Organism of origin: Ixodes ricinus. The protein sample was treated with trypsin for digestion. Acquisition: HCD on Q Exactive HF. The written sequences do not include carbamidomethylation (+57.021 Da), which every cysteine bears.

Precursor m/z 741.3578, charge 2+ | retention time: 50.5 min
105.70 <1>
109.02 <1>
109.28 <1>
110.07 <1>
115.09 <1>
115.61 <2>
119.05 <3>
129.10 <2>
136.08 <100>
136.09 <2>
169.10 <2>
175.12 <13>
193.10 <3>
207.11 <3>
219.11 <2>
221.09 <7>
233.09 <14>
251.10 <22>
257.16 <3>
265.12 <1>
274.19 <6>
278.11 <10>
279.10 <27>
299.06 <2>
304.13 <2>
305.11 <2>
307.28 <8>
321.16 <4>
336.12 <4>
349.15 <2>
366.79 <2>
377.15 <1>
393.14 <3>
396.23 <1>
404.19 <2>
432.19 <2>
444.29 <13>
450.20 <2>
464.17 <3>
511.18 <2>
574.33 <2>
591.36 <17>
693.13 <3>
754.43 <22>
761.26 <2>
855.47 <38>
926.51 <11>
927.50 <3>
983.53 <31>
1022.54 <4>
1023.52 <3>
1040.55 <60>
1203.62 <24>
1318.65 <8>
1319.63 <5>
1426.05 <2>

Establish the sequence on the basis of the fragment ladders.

The precursor's neutral mass is 1480.701 Da, given m/z 741.3578 and charge 2+.

y series (read from the C-terminus; start 19.018, water plus a proton):
y1 175.12: +156.10 = R
y2 274.19: +99.07 = V
y4 444.29: +170.10 = a gap that could be A + V, or G + L/I
y5 591.36: +147.07 = F
y6 754.43: +163.07 = Y
y7 855.47: +101.04 = T
y8 926.51: +71.04 = A
y9 983.53: +57.02 = G
y10 1040.55: +57.02 = G
y11 1203.62: +163.07 = Y
y12 1318.65: +115.03 = D
Step from the final y ion to the whole peptide (MH+): 163.06 = Y

These singly charged ions give only part of the sequence: YDYGGATYF[170.10 Da]VR.

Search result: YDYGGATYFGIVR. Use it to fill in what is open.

170.10 Da is GI, whose residues add up to 170.106.
Whole peptide: calculated 1480.699 Da, measured 1480.701.

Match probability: 0.99
Annotation:
136.08,immonium Y
1040.55,y10+
855.47,y7+
983.53,y9+
279.10,b2+
1203.62,y11+
754.43,y6+
251.10,a2+
591.36,y5+
175.12,y1+
444.29,y4+
926.51,y8+
278.11,int. YGG
1318.65,y12+
221.09,int. YG
274.19,y2+
1022.54,y10-H2O+
336.12,int. DYG
193.10,int. YG-CO
257.16,y2-NH3+
393.14,int. DYGG
1023.52,y10-NH3+
349.15,int. YGGA
574.33,y5-NH3+
265.12,int. TY